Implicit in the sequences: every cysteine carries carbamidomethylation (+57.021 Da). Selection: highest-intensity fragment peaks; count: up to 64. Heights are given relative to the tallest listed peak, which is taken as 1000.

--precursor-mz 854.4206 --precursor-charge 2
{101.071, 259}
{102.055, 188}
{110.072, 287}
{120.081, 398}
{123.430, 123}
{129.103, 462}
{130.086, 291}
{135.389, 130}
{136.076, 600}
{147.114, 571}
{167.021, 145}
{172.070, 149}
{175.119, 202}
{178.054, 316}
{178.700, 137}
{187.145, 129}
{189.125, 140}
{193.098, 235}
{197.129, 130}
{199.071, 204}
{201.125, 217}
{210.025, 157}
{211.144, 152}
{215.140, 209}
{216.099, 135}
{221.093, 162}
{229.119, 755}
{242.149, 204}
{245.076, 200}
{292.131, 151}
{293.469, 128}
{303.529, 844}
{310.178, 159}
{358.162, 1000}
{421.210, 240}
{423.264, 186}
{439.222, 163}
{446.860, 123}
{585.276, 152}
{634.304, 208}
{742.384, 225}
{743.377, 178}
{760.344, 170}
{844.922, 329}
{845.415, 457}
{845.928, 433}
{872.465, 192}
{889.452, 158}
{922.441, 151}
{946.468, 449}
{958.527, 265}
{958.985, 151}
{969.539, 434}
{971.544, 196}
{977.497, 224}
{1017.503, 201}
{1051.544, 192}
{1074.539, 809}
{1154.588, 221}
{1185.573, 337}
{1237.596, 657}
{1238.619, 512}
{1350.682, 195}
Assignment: LDELYGAGFGFDIYK (very high, 99%)
PTMs: none
Chemical formula: C82H114N16O24
Theoretical neutral mass: 1706.8192 Da
Mass error: +4.4 ppm
Share of listed intensity explained: 50%
Cleavages seen: 11 of 14
Protein match: Pitrilysin family protein (KB449_14315, A0ABT6TH45)
Residues: 56-70
Neutral mass: 1706.827 Da
Peaks accounted for: 358.162 = b3, 1074.539 = y10, 229.119 = b2, 1237.596 = y11, 136.076 = imm Y, 147.114 = y1, 129.103 = y1-H2O, 845.415 = precursor-H2O²⁺, 946.468 = y8, 120.081 = imm F, 130.086 = y1-NH3, 193.098 = int(YG-CO), 742.384 = y6, 201.125 = a2, 634.304 = b5, 1017.503 = y9, 245.076 = int(DE), 1350.682 = y12, 102.055 = imm E, 423.264 = y3, 221.093 = int(YG), 310.178 = y2, 889.452 = y7, 292.131 = int(YGA)

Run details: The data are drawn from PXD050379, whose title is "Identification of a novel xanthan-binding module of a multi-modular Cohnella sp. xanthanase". Taxon: Cohnella sp. Experimental condition: strain: 56 VKM B-36720; genome: JAZDQE000000000; material: culture supernatant (secretome); extract: in-gel tryptic digest. Proteolytic enzyme: trypsin. MS/MS on Q Exactive HF, fragmentation by HCD.